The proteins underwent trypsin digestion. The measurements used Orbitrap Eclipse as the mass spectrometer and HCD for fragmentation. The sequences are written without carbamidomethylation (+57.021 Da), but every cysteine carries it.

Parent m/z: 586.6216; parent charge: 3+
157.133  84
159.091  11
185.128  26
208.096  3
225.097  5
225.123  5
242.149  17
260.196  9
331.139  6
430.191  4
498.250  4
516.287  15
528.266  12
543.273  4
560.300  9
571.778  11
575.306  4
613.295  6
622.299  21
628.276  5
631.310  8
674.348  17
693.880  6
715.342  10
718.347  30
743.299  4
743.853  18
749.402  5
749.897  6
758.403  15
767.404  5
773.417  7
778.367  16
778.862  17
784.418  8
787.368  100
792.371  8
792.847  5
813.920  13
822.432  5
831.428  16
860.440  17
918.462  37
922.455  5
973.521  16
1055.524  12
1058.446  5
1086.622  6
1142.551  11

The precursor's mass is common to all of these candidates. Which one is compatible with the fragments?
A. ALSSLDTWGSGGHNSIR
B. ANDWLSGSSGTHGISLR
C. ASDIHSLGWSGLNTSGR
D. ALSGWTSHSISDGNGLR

Choice D (ALSGWTSHSISDGNGLR). The b and y ions that match come to 4 for A, 1 for B, 1 for C and 15 for D.

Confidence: very strong, 99%
Labelled peaks: 787.368: y15++ | 157.133: a2 | 918.462: y9 | 718.347: y7 | 185.128: b2 | 622.299: y12++ | 743.853: y14++ | 778.862: y15-NH3++ | 831.428: y8 | 778.367: y15-H2O++ | 516.287: y5 | 1055.524: y10 | 528.266: y10++ | 159.091: immonium W | 1142.551: y11 | 571.778: y11++ | 715.342: y13++ | 792.371: b16++ | 631.310: y6 | 331.139: SGW internal | 225.097: SH internal